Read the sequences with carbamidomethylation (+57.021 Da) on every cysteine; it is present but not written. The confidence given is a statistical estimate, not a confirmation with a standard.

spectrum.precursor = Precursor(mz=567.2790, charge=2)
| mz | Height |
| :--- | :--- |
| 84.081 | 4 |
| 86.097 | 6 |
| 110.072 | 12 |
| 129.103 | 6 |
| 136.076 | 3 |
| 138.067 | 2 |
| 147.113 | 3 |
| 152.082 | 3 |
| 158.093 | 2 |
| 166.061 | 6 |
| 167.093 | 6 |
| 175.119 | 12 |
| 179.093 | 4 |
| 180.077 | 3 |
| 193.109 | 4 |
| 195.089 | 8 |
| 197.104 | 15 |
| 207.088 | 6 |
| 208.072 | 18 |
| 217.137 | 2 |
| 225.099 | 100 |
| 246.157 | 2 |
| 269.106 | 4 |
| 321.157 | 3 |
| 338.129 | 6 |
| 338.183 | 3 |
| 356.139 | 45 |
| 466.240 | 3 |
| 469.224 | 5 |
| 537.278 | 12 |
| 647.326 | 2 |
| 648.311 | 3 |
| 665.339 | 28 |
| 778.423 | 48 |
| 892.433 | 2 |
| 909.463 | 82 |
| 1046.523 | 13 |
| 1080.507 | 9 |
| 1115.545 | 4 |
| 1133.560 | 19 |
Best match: SHMIQAQYR
Estimated probability: 0.99
Modifications: none
Calculated monoisotopic mass: 1132.5448 Da
Cleavages seen: 8 of 8
Protein: SGT1 protein (SMACR_03192, A0A8S9A196)
Location: 76-84
Residues whose order the peaks leave open: none
Fragment matches: 175.12 [y1]; 338.18 [y2]; 466.24 [y3]; 537.28 [y4]; 665.34 [y5]; 778.42 [y6]; 909.46 [y7]; 1046.52 [y8]; 225.10 [b2]; 356.14 [b3]; 469.22 [b4]; 158.09 [y1-NH3]; 321.16 [y2-NH3]; 648.31 [y5-NH3]; 892.43 [y7-NH3]; 207.09 [b2-H2O]; 338.13 [b3-H2O]; 197.10 [a2]; 1133.56 [p]; 269.11 [internal-HM]; 86.10 [immonium L/I]; 110.07 [immonium H]; 136.08 [immonium Y]

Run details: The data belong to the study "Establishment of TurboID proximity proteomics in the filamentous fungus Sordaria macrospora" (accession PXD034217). The biological material was derived from Sordaria macrospora. Recorded for this sample: material: mycelium; medium: Sordaria Westergaard's medium with 50 nM biotin and 40 mg/L arginine; time: 4 days growth; treatment: biotin boost 10 µM, 30 min; extract: biotin affinity purification (Strep-Tactin). Proteins were proteolysed with trypsin. For these measurements the instrument was Q Exactive HF. Fragment m/z values are singly charged equivalents where a charge could be assigned, and as recorded otherwise.